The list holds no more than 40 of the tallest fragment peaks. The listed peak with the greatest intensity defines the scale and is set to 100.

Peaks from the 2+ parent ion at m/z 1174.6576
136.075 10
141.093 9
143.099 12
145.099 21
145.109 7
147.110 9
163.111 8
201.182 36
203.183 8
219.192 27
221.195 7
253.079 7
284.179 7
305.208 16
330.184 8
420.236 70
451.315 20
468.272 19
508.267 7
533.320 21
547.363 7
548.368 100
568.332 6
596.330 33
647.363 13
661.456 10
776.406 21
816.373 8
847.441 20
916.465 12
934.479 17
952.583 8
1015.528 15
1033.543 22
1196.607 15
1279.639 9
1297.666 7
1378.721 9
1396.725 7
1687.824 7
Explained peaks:
| m/z | ion |
|---|---|
| 451.315 | y1 |
| 548.368 | y2 |
| 661.456 | y3 |
| 952.583 | y5 |
| 420.236 | b1 |
| 533.320 | b2 |
| 647.363 | b3 |
| 776.406 | b4 |
| 847.441 | b5 |
| 934.479 | b6 |
| 1033.543 | b7 |
| 1196.607 | b8 |
| 1297.666 | b9 |
| 1396.725 | b10 |
| 1687.824 | b12 |
| 568.332 | y7-NH3^2 |
| 916.465 | b6-H2O |
| 1015.528 | b7-H2O |
| 1279.639 | b9-H2O |
| 1378.721 | b10-H2O |
| 136.075 | Imm-Y |
Best match: [iTRAQ8plex]-DINEASVYTVYQLPK[iTRAQ8plex] [very high, 99%]
Theoretical neutral mass: 2347.2885 Da; Backbone bonds with an ion: 13 of 14; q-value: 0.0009

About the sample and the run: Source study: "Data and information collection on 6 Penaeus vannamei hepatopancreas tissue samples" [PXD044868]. In terms of species, the sample is from Penaeus vannamei. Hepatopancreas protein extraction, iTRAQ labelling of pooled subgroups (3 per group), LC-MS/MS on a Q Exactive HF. Sample details: material: hepatopancreas; treatment: white spot syndrome virus infection; time: 12 h post infection. The proteins underwent trypsin digestion. The instrument in this experiment was Q Exactive HF.